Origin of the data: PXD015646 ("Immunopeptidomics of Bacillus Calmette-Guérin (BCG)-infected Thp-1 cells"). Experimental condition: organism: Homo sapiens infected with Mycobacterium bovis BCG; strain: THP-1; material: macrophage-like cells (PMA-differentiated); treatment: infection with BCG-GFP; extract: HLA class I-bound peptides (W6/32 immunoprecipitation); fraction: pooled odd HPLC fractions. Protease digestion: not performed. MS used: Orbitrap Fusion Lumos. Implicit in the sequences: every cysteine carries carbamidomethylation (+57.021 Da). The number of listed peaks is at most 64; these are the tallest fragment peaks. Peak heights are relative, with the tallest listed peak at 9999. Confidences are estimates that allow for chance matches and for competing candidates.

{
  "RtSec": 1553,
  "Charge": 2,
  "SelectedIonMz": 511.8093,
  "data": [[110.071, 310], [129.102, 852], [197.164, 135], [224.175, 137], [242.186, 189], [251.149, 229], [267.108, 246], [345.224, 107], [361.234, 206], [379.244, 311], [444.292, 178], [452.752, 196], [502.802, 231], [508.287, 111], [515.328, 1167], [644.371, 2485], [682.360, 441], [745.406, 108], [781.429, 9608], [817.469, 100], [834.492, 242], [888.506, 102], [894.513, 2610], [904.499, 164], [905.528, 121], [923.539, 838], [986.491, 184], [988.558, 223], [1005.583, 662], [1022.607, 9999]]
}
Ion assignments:
ion	m/z
y3 +RAV	345.224
y4 +V	444.292
y5 +A	515.328
y6 +E	644.371
y7 +H	781.429
y8 +L	894.513
b2 +KL	242.186
b3 +H	379.244
b4 +E	508.287
b7 +AVR	834.492
b8 +A	905.528
b2-H2O	224.175
b3-H2O	361.234
b7-NH3	817.469
b8-NH3	888.506
parent-H2O++	502.802
parent	1022.607
int LH	251.149
int HE	267.108
imm H	110.071
First choice: KLHEAVRAV (firm)
Molecular formula: C45H79N15O12; Calculated monoisotopic mass: 1021.6033 Da; Cleavages seen: 8 of 8; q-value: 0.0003; Precursor neutral mass: 1021.604 Da; Order not fixed by the main ion series: none